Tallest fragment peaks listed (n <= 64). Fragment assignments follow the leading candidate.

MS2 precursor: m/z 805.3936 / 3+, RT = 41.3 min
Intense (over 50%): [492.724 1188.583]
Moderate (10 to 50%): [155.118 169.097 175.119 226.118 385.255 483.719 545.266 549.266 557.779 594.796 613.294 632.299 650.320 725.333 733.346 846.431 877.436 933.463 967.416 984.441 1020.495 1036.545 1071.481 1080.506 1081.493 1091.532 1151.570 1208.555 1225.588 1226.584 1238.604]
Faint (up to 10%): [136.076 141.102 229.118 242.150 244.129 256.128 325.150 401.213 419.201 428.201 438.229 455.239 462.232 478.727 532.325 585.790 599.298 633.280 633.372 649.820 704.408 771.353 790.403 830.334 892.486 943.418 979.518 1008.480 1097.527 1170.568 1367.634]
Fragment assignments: 175.119 (y1) | 401.213 (y3) | 545.266 (y5) | 632.299 (y6) | 733.346 (y7) | 846.431 (y8) | 933.463 (y9) | 1020.495 (y10) | 1091.532 (y11) | 1188.583 (y12) | 594.796 (y12²⁺) | 1170.568 (y12-H2O) | 585.790 (y12-H2O²⁺) | 649.820 (y13-H2O²⁺) | 967.416 (b8-H2O) | 1080.506 (b9-H2O) | 1208.555 (b10-H2O) | 141.102 (internal-PA-CO) | 169.097 (internal-PA) | 226.118 (internal-QP) | 242.150 (internal-LQ) | 256.128 (internal-PAS) | 136.076 (Y immonium) | 650.320 (y13-H2O²⁺ isotope)
Sequences that fit:
1. [Acetyl]-LYHPDSTELQPASSLTSGSPER (confidence 90%)
PTMs: acetylation on the N-terminus; Elemental formula: C103H160N28O39; Error: +8.0 ppm; Share of listed intensity explained: 50%; From protein: Leucine-rich repeats and immunoglobulin-like domains protein 1 (LRIG1, Q96JA1); Measured neutral mass: 2413.159 Da; Order taken from the database: L1-Q10, G18-S19, P20-E21

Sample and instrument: The sample was sourced from Homo sapiens. Proteolytic enzyme: trypsin. The method of fragmentation was HCD.